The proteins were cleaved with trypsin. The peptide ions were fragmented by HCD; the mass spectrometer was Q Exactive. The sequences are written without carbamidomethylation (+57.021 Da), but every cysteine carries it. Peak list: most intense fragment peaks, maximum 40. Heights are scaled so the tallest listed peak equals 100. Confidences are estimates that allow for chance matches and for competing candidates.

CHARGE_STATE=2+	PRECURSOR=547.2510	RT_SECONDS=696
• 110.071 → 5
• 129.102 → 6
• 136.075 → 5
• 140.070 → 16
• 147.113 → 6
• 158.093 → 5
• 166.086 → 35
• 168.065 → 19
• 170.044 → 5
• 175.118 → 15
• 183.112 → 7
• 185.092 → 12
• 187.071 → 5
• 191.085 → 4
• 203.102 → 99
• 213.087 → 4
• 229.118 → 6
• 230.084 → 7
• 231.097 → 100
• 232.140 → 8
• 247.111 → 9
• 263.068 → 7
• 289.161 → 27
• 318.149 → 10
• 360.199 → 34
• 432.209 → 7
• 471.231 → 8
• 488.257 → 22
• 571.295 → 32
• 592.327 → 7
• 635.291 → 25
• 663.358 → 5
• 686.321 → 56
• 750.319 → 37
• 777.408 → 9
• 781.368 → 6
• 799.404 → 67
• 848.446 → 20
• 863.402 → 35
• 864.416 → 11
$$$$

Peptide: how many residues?
10 amino acid residues.

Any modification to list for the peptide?
Modified: yes (oxidation on M5).

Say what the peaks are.
231.097 b2, 203.102 a2, 799.404 y8-CH4SO, 686.321 y7-CH4SO, 750.319 y7, 863.402 y8, 360.199 y4, 571.295 y6-CH4SO, 289.161 y3, 635.291 y6, 488.257 y5, 175.118 y1, 318.149 y6(2+), 471.231 y5-NH3, 232.140 y2, 432.209 y8(2+), 263.068 int(DM(+15.99)), 229.118 int(LD), 158.093 y1-NH3, 213.087 b2-H2O

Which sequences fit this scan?
TELDM(+15.99)QAGGR
How sure: 99%

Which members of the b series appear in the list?
b2.

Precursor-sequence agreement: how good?
The m/z should be 547.2508 in theory, so the error is +0.4 ppm.

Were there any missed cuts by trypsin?
It has none.

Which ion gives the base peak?
The annotation at m/z 231.097 is b2, which stands for the first 2 residues (TE), charge 1+.